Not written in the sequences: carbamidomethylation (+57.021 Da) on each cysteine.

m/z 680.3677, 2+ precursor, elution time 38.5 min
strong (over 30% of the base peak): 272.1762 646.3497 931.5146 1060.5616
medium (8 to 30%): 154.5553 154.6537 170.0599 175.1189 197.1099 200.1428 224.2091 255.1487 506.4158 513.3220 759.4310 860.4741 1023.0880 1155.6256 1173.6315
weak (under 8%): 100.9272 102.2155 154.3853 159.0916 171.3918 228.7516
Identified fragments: immonium W = 159.09 | y1 = 175.12 | a2 = 272.18 | y6 = 646.35 | y7 = 759.43 | y8 = 860.47 | y9 = 931.51 | y10 = 1060.56 | y11-H2O = 1155.63 | y11 = 1173.63
Peptide call: WIEATITALGER, probability 0.99
Elemental formula: C61H98N16O19
Calculated mass: 1358.7194 Da
Intensity explained: 70%
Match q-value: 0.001
Protein's organism: Periplaneta americana

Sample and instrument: The sample was prepared from Periplaneta americana. Enzyme used for proteolysis: trypsin. Measured on Q Exactive (HCD).